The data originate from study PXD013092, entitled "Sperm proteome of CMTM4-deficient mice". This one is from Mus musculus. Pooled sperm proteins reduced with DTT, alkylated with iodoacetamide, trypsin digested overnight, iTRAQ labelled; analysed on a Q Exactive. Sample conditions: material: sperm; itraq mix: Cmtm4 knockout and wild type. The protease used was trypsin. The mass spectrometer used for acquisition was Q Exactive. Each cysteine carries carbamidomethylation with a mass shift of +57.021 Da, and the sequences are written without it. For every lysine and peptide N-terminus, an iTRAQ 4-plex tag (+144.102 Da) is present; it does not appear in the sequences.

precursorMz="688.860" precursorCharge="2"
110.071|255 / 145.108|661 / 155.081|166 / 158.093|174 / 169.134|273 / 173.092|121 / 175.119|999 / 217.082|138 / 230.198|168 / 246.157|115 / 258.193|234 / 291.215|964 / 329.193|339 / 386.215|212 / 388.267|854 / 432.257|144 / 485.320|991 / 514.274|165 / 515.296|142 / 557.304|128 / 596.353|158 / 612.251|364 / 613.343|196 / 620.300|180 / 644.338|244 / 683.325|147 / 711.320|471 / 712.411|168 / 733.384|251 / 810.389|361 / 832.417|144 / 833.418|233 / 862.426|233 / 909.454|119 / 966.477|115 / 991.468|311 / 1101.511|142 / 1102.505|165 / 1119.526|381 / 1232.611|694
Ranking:
1. LQEELSAATDR - confident, 99%
Mods: only the fixed ones
Formula: C54[13C]3H97N16[15N]O22
Matched intensity: 35%
Bond coverage: 6 of 10
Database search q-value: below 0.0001
From protein: RUN and FYVE domain-containing protein 1 (Rufy1, Q8BIJ7)
Residues: 343-353
Neutral mass: 1375.705 Da
Peak assignments:
175.119	y1
620.300	y6
733.384	y7
862.426	y8
991.468	y9
1119.526	y10
258.193	b1
515.296	b3
644.338	b4
158.093	y1-NH3
1101.511	y10-H2O
1102.505	y10-NH3
230.198	a1
145.108	whole tag